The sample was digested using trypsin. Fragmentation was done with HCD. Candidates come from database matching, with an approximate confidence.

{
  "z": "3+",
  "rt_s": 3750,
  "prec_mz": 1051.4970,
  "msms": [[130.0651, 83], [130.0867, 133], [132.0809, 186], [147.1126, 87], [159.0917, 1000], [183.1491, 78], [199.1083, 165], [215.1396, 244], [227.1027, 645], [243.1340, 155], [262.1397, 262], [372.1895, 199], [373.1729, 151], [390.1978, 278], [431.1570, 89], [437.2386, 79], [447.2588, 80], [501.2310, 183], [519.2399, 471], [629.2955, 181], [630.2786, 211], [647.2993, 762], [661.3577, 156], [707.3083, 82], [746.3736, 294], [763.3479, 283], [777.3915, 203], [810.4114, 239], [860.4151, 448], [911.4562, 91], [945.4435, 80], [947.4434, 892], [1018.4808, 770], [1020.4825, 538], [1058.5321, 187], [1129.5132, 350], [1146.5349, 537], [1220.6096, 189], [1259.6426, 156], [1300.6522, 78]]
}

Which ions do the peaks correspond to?
- y1 +K, 147.11
- y2 +D, 262.14
- y3 +Q, 390.20
- y4 +E, 519.24
- y5 +Q, 647.30
- y6 +V, 746.37
- y7 +N, 860.42
- y8 +S, 947.44
- y9 +A, 1018.48
- y10 +Q, 1146.53
- b2 +EL, 243.13
- b7, 810.41
- b8 +T, 911.46
- b9 +F, 1058.53
- b11 +EL, 1300.65
- y1-NH3, 130.09
- y3-H2O, 372.19
- y3-NH3, 373.17
- y4-H2O, 501.23
- y5-H2O, 629.30
- y5-NH3, 630.28
- y10-NH3, 1129.51
- b6-H2O, 661.36
- a2, 215.14
- int PE-CO, 199.11
- int PE, 227.10
- int DEW, 431.16
- int LPEP, 437.24
- imm(W), 159.09

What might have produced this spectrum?
1) ELPEPLMTFELYDEWIQASNVQEQDK, probability 0.99

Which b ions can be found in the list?
b2, b7, b8, b9 and b11.

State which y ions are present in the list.
y1, y2, y3, y4, y5, y6, y7, y8, y9 and y10.